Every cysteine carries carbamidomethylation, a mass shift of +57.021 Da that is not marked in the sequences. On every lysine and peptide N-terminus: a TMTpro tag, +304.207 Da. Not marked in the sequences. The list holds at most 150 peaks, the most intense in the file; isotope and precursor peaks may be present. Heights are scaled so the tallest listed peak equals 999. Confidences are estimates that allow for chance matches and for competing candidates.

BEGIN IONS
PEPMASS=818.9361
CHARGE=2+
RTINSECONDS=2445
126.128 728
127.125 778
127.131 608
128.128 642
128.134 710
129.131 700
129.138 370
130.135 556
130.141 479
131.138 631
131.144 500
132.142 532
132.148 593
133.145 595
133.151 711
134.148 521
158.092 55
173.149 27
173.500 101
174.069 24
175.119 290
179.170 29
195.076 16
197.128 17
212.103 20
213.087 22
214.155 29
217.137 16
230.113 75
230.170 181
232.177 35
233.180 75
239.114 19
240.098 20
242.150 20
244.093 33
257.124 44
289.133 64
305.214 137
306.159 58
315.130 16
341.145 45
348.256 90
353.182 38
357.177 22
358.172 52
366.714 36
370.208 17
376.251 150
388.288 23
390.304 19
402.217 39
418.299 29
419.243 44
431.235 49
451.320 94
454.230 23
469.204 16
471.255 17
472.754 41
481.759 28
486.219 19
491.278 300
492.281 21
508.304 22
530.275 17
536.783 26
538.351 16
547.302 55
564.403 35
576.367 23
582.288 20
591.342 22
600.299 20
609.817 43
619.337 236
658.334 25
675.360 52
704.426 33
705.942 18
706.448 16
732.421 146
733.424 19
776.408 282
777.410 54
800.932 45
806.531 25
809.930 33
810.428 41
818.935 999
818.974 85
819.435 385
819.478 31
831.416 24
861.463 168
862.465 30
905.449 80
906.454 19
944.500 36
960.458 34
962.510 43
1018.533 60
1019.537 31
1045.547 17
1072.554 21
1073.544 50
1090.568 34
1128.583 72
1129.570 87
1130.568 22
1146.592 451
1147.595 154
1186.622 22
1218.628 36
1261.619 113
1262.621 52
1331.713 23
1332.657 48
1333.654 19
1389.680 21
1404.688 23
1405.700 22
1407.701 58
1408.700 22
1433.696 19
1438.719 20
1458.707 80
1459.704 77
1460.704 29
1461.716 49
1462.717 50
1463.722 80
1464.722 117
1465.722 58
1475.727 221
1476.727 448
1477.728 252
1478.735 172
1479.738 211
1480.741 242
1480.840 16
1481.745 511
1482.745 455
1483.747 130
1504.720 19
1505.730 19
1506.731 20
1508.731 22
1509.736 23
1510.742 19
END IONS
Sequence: ADQIETQQLMR, confident
PTMs: only the fixed ones; Backbone bonds with an ion: 10 of 10; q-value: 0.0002; Residues whose order the peaks leave open: none
Peak identities: 818.94 prec²⁺, 127.13 tag reporter, 126.13 tag reporter, 133.15 tag reporter, 128.13 tag reporter, 129.13 tag reporter, 128.13 tag reporter, 131.14 tag reporter, 127.13 tag reporter, 133.15 tag reporter, 132.15 tag reporter, 130.14 tag reporter, 132.14 tag reporter, 134.15 tag reporter, 131.14 tag reporter, 130.14 tag reporter, 1146.59 y9, 819.44 prec²⁺ iso1, 129.14 tag reporter, 491.28 b2, 175.12 y1, 776.41 y6, 619.34 b3, 861.46 b5, 1147.60 y9 iso1, 376.25 b1, 732.42 b4, 305.21 tag ion, 1261.62 y10, 348.26 a1, 1129.57 y9-NH3, 905.45 y7, 230.11 internal-TQ, 1128.58 y9-H2O, 289.13 y2-NH3, 1018.53 y8, 306.16 y2, 158.09 y1-NH3, 547.30 y4, 777.41 y6 iso1, 675.36 y5, 358.17 internal-TQQ, 1262.62 y10 iso1, 1073.54 b7-NH3, 257.12 internal-QQ, 419.24 y3, 962.51 b6, 810.43 prec-NH3²⁺, 402.22 y3-NH3, 944.50 b6-H2O, 1218.63 b8, 1090.57 b7, 244.09 internal-DQ, 704.43 a4, 809.93 prec-H2O²⁺, 1019.54 y8 iso1, 862.47 b5 iso1, 214.16 internal-QI-CO, 658.33 y5-NH3, 1331.71 b9, 591.34 a3, 357.18 internal-DQI, 1130.57 y9-NH3 iso1, 1072.55 b7-H2O, 492.28 b2 iso1, 242.15 internal-QI, 212.10 internal-TQ-H2O, 486.22 internal-DQIE, 733.42 b4 iso1, 906.45 y7 iso1, 471.26 internal-TQQL, 370.21 internal-QQL, 530.28 y4-NH3

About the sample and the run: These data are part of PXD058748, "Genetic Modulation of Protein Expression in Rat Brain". The analysed material came from Rattus norvegicus. Sample conditions: material: whole brain. Protein cleavage by trypsin. Fragmentation: HCD; instrument: Orbitrap Fusion.